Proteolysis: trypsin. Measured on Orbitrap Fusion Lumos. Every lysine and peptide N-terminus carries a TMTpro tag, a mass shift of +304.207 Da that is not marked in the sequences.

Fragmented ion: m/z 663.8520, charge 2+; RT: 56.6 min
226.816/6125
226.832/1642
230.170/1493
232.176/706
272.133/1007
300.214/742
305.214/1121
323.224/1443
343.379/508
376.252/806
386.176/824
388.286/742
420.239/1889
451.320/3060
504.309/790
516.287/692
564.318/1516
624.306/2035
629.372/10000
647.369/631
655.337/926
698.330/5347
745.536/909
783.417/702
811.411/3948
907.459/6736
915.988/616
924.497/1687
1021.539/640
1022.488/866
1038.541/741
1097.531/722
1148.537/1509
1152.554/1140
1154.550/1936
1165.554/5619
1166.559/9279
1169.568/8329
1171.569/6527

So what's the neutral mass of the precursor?
With 1.00728 as the proton mass, (m/z − 1.00728) × 2 = 1325.689 Da.

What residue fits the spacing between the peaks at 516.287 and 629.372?
A gap of 113.085 fits leucine or isoleucine (L/I), residue mass 113.084.

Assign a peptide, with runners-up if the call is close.
1) DYDLLNNR, 0.98

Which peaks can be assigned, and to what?
  272.13 y(2)-NH3
  305.21 cleaved tag
  386.18 y(3)-NH3
  420.24 b(1)
  516.29 y(4)
  629.37 y(5)
  655.34 p-NH3 2+
  698.33 b(3)
  783.42 a(4)
  811.41 b(4)
  907.46 y(7)
  924.50 b(5)
  1038.54 b(6)

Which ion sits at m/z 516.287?
You are looking at y(4) at m/z 516.287, which corresponds to the last 4 residues (LNNR), charge 1+.

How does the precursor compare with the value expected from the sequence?
Expected m/z 663.8523; deviation -0.4 ppm.

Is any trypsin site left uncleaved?
No missed sites.